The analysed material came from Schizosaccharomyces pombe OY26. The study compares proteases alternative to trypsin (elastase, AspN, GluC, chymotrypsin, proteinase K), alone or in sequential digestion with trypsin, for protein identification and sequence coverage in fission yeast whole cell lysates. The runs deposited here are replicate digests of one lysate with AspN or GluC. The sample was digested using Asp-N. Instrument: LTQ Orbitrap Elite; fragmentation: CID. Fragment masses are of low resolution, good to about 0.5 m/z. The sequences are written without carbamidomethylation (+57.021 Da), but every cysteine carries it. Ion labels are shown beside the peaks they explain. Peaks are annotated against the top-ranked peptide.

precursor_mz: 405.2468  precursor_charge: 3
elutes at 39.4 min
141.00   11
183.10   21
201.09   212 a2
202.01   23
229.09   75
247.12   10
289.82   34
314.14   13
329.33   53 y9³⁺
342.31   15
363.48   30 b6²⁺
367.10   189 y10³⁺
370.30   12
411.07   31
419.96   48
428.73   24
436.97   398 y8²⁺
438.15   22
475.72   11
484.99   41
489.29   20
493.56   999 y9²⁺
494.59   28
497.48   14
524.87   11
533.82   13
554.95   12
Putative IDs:
  DLIVRKGGKVE: high
Mods: none; Molecular formula: C53H96N16O16; Protein match: Large ribosomal subunit protein uL24 (rpl26, P78946); Protein positions: 116-126; Observed mass: 1212.719 Da; Residues whose order the peaks leave open: V4-K6, G7-E11